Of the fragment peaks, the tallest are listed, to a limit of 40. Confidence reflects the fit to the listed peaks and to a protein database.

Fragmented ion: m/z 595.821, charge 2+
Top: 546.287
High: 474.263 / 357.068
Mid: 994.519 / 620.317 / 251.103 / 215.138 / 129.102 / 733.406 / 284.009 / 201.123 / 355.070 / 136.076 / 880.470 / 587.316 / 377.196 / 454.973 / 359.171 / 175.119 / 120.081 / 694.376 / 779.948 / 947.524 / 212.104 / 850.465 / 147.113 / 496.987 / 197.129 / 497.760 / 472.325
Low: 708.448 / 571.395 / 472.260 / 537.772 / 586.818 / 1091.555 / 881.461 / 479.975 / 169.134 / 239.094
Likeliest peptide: VPNFLKDMAR (0.99)
Modifications: none
Theoretical neutral mass: 1189.6278 Da
Protein match: Phosphatidylcholine transfer protein (PCTP, Q9UKL6)
Annotated peaks:
  175.119 y1+
  377.196 y3+
  620.317 y5+
  733.406 y6+
  880.470 y7+
  994.519 y8+
  497.760 y8++
  546.287 y9++
  197.129 b2+
  537.772 y9-NH3++
  169.134 a2+
  586.818 precursor-H2O++
  212.104 internal-PN
  359.171 internal-PNF
  120.081 imm(F)

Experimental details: The sample was prepared from Homo sapiens. Fragmentation was carried out by HCD.